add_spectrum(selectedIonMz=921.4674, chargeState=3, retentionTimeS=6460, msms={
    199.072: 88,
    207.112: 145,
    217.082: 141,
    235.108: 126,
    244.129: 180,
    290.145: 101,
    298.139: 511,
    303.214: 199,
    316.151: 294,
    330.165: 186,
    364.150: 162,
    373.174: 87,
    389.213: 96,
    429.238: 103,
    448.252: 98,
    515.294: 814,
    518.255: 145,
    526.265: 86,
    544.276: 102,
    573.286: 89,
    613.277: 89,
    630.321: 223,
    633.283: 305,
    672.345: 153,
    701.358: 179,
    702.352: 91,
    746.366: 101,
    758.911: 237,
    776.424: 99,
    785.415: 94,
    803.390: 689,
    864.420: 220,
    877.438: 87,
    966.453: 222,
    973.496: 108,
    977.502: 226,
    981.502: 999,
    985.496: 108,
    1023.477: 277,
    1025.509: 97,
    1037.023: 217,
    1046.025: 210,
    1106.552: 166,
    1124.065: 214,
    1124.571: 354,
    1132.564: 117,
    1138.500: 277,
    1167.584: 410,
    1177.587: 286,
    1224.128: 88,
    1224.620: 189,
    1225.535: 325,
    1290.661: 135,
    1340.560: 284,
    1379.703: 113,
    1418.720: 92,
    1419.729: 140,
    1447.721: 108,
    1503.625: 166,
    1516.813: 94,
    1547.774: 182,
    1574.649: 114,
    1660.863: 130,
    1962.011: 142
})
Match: VSELSGVEPGFLEQLAELYADPDRK, probability 99%
Mods: none; Monoisotopic mass: 2761.3810 Da; Mass error: -0.2 ppm; Intensity explained: 61%; Bond coverage: 18 of 24; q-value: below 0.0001; Source protein: Periplasmic nitrate reductase (napA, A1BB88); Organism: Paracoccus denitrificans; Precursor neutral mass: 2761.380 Da
Explained peaks: 303.214 = y2; 515.294 = y4; 630.321 = y5; 701.358 = y6; 864.420 = y7; 977.502 = y8; 1106.552 = y9; 1177.587 = y10; 1290.661 = y11; 1418.720 = y12; 1547.774 = y13; 1660.863 = y14; 1962.011 = y17; 981.502 = y17(2+); 1046.025 = y18(2+); 1124.065 = y20(2+); 1167.584 = y21(2+); 1224.128 = y22(2+); 316.151 = b3; 429.238 = b4; 573.286 = b6; 1037.023 = y18-H2O(2+); 298.139 = b3-H2O; 199.072 = SE-H2O internal; 207.112 = YA-CO internal; 217.082 = SE internal; 235.108 = YA internal; 244.129 = SGV internal; 330.165 = SEL internal; 373.174 = SGVE internal; 544.276 = PGFLE internal; 1124.571 = y20(2+) M+1; 1224.620 = y22(2+) M+1; 1419.729 = y12 M+1

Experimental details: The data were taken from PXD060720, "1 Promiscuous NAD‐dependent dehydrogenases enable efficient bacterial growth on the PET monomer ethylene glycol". Organism: Paracoccus denitrificans SD1. Conditions of this sample: material: cells. The digestion used trypsin. The instrument in this experiment was Orbitrap Exploris 480; ions were fragmented by HCD.